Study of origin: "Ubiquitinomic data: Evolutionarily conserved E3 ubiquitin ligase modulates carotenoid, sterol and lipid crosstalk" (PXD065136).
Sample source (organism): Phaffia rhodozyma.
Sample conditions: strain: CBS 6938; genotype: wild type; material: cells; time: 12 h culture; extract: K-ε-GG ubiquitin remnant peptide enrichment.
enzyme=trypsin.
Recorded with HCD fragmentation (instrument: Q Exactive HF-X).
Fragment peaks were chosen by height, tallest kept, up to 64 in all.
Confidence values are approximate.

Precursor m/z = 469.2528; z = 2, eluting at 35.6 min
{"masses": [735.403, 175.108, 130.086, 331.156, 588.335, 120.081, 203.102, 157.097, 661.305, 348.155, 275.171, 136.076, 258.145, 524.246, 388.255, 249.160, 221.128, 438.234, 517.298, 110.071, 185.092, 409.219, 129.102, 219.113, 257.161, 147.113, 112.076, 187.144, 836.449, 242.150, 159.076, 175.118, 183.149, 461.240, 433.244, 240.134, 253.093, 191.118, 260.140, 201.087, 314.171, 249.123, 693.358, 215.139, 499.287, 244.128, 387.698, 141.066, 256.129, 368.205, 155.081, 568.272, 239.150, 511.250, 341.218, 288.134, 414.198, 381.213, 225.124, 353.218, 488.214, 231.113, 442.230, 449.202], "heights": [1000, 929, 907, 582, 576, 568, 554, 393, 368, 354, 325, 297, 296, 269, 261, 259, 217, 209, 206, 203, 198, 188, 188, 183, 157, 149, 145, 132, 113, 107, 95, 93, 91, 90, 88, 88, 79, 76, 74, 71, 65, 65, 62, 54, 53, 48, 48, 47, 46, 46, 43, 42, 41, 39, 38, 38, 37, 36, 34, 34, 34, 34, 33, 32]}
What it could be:
1. TTFAEIQK: 99%
Elemental formula: C42H68N10O14
Theoretical neutral mass: 936.4916 Da
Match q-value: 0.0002
Neutral mass: 936.491 Da
Stretches of unproven order: none
Peak annotations:
- y6, 735.403
- a2, 175.108
- y1-NH3, 130.086
- y5, 588.335
- Imm-F, 120.081
- b2, 203.102
- FAE internal, 348.155
- y2, 275.171
- y2-NH3, 258.145
- y3, 388.255
- TF-CO internal, 221.128
- y4, 517.298
- b2-H2O, 185.092
- y1-H2O, 129.102
- FA internal, 219.113
- y2-H2O, 257.161
- y1, 147.113
- y7, 836.449
- IQ internal, 242.150
- FAEI internal, 461.240
- FA-CO internal, 191.118
- AE internal, 201.087
- AEI internal, 314.171
- TF internal, 249.123
- y4-H2O, 499.287
- y6^2, 368.205
- TF-H2O internal, 231.113
- AEIQ internal, 442.230
- TFAE internal, 449.202